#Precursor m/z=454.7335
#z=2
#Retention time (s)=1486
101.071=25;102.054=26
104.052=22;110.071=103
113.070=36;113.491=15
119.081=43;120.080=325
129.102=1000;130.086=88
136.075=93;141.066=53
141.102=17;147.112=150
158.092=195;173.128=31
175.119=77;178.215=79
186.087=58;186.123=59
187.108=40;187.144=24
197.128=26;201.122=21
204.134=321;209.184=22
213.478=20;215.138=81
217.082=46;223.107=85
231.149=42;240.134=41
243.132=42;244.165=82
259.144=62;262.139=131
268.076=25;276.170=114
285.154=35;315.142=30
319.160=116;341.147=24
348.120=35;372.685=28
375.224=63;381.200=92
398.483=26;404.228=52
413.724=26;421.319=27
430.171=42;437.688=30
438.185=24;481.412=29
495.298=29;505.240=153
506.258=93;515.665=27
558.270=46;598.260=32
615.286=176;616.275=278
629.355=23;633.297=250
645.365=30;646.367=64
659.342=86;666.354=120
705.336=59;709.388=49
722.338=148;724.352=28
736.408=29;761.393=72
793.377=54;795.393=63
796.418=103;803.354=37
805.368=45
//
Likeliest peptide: KFQGWDK (45%); alternatively FKQGWDK (40%)
The order of two neighbouring residues is in doubt.
Neutral mass: 907.452 Da
Peaks accounted for (top candidate):
Q immonium	101.071
F immonium	120.080
y1-H2O	129.102
y1-NH3	130.086
y1	147.112
b2-NH3	259.144
y2	262.139
b2	276.170
b3	404.228
y4	505.240
y5-H2O	615.286
y5-NH3	616.275
y5	633.297

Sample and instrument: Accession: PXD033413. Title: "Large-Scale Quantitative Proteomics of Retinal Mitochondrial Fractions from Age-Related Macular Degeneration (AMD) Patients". Taxon: Homo sapiens. The sample: material: retinal pigment epithelium, organelle-enriched fraction; clinical group: early AMD (Minnesota Grading System stage 2). Protein cleavage by trypsin. MS used: Orbitrap Fusion Lumos.